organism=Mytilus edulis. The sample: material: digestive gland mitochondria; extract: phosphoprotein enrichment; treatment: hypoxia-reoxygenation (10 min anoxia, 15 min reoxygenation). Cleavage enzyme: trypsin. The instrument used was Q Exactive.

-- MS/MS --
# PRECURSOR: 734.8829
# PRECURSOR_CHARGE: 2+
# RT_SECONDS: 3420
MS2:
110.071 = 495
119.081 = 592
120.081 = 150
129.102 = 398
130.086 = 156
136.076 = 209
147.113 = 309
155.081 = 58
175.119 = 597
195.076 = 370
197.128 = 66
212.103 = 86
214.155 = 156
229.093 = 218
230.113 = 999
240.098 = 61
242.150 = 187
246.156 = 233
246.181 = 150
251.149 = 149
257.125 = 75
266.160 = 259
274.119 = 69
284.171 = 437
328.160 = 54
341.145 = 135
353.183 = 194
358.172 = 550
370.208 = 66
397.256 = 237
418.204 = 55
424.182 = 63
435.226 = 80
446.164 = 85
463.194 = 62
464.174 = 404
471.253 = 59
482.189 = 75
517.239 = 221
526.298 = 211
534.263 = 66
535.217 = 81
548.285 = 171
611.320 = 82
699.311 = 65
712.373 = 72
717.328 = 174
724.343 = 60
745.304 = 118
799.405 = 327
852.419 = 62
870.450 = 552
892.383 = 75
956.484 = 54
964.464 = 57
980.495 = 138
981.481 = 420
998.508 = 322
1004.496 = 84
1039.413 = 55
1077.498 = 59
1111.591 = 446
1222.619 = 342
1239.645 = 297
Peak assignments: 147.11 [y(1)]; 284.17 [y(2)]; 397.26 [y(3)]; 526.30 [y(4)]; 712.37 [y(5)]; 799.41 [y(6)]; 870.45 [y(7)]; 998.51 [y(8)]; 1111.59 [y(9)]; 1239.65 [y(10)]; 230.11 [b(2)]; 358.17 [b(3)]; 471.25 [b(4)]; 129.10 [y(1)-H2O]; 130.09 [y(1)-NH3]; 266.16 [y(2)-H2O]; 980.50 [y(8)-H2O]; 981.48 [y(8)-NH3]; 1222.62 [y(10)-NH3]; 611.32 [y(10)-H2O++]; 212.10 [b(2)-H2O]; 341.15 [b(3)-NH3]; 214.16 [int QL-CO]; 242.15 [int QL]; 251.15 [int LH]; 257.13 [int QQ]; 274.12 [int SW]; 370.21 [int QQL]; 110.07 [immonium H]
Peptide call: TQQLQASWELHK
Conf.: almost certain
Mods: none; Theoretical neutral mass: 1467.7470 Da; Precursor error: +2.9 ppm; Share of listed intensity explained: 61%; Backbone bonds with an ion: 10 of 11; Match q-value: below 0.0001; Measured neutral mass: 1467.751 Da; Residues the ladder does not order: T1-Q2